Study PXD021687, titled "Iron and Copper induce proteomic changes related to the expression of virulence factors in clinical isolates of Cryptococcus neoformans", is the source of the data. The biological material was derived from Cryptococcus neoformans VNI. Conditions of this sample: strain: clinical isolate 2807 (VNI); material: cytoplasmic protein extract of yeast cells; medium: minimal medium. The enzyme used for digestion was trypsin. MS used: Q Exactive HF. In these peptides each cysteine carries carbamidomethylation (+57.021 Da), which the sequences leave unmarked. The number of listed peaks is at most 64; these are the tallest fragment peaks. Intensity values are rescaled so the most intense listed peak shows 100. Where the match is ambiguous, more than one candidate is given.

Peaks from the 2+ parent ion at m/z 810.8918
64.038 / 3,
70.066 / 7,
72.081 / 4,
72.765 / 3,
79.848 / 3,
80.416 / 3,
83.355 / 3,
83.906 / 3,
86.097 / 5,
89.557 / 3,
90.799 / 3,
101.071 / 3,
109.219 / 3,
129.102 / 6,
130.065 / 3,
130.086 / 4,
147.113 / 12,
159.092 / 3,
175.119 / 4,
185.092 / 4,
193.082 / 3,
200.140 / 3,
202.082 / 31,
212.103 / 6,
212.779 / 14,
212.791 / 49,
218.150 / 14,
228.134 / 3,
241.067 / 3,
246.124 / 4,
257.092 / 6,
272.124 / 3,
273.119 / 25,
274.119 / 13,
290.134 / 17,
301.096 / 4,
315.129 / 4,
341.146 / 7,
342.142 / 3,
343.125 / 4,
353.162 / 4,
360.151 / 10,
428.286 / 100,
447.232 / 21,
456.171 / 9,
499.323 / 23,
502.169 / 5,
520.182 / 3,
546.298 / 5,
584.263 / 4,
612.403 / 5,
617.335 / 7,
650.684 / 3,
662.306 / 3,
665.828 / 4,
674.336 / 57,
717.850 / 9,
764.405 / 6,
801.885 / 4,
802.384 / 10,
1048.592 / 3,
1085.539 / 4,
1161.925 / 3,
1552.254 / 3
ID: WSPNEDKFAVGSGAR, 0.99
Modified residues: none | Elemental formula: C71H105N21O23 | Calculated mass: 1619.7692 Da | Bonds covered: 7 of 14 | Protein match: Actin-related protein 2/3 complex subunit (CNAG_05878, J9VNY7) | Location: 107-121 | Measured neutral mass: 1619.769 Da | Order not fixed by the main ion series: P3-K7, G11-A14
Peak assignments:
64.038 / 3 <n/a>,
70.066 / 7 <imm P>,
72.081 / 4 <imm V>,
72.765 / 3 <n/a>,
79.848 / 3 <n/a>,
80.416 / 3 <n/a>,
83.355 / 3 <n/a>,
83.906 / 3 <n/a>,
86.097 / 5 <n/a>,
89.557 / 3 <n/a>,
90.799 / 3 <n/a>,
101.071 / 3 <n/a>,
109.219 / 3 <n/a>,
129.102 / 6 <n/a>,
130.065 / 3 <n/a>,
130.086 / 4 <n/a>,
147.113 / 12 <n/a>,
159.092 / 3 <imm W>,
175.119 / 4 <y1>,
185.092 / 4 <n/a>,
193.082 / 3 <n/a>,
200.140 / 3 <n/a>,
202.082 / 31 <internal GSG>,
212.103 / 6 <n/a>,
212.779 / 14 <n/a>,
212.791 / 49 <n/a>,
218.150 / 14 <n/a>,
228.134 / 3 <internal AVG>,
241.067 / 3 <n/a>,
246.124 / 4 <a2>,
257.092 / 6 <n/a>,
272.124 / 3 <n/a>,
273.119 / 25 <internal GSGA>,
274.119 / 13 <b2>,
290.134 / 17 <n/a>,
301.096 / 4 <n/a>,
315.129 / 4 <n/a>,
341.146 / 7 <internal PNE>,
342.142 / 3 <n/a>,
343.125 / 4 <n/a>,
353.162 / 4 <b3-H2O>,
360.151 / 10 <n/a>,
428.286 / 100 <n/a>,
447.232 / 21 <y5>,
456.171 / 9 <internal PNED>,
499.323 / 23 <n/a>,
502.169 / 5 <n/a>,
520.182 / 3 <n/a>,
546.298 / 5 <y6>,
584.263 / 4 <internal PNEDK>,
612.403 / 5 <n/a>,
617.335 / 7 <y7>,
650.684 / 3 <n/a>,
662.306 / 3 <n/a>,
665.828 / 4 <y13-NH3++>,
674.336 / 57 <y13++>,
717.850 / 9 <y14++>,
764.405 / 6 <y8>,
801.885 / 4 <prec-H2O++>,
802.384 / 10 <prec-NH3++>,
1048.592 / 3 <n/a>,
1085.539 / 4 <n/a>,
1161.925 / 3 <n/a>,
1552.254 / 3 <n/a>